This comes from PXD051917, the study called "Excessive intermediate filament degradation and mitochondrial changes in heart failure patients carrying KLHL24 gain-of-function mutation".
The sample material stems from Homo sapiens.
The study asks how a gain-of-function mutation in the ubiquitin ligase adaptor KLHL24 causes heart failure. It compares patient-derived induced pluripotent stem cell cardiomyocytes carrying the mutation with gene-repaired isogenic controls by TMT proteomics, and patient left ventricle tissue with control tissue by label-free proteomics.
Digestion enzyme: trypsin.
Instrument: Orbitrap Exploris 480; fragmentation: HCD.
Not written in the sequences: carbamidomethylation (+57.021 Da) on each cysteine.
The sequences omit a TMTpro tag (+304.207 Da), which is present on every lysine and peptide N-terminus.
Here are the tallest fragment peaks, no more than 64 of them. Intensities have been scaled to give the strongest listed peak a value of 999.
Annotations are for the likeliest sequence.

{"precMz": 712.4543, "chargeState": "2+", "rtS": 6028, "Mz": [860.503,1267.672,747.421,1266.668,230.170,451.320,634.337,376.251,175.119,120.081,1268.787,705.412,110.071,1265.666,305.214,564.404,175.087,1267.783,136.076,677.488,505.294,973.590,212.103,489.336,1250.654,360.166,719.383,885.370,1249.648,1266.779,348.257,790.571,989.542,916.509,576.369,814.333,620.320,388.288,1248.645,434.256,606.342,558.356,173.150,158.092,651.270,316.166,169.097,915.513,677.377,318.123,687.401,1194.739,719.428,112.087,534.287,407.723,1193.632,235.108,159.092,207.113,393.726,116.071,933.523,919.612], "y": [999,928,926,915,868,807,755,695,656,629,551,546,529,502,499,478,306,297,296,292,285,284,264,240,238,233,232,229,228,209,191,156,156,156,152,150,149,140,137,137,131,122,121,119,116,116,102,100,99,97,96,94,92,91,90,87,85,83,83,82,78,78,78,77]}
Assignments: intact tag (305.214), a1 (348.257), b1 (376.251), y1 (451.320), b2 (505.294), y2 (564.404), a3 (606.342), b3 (634.337), y3 (677.488), a4 (719.428), b4 (747.421), y4 (790.571), b5 (860.503), y5 (919.612), b6 (973.590)
Peptide call: AEELLLK (moderate); or AEELILK (very weak); or AEEILIK (very weak)
Observed mass: 1422.894 Da
Another precursor seems to contribute: AISEPNFSVAYANMCR (3+), giving y1 (175.119), b2 (489.336), b3 (576.369), y5 (651.270), b4 (705.412), y6 (814.333), y7 (885.370), b6 (916.509)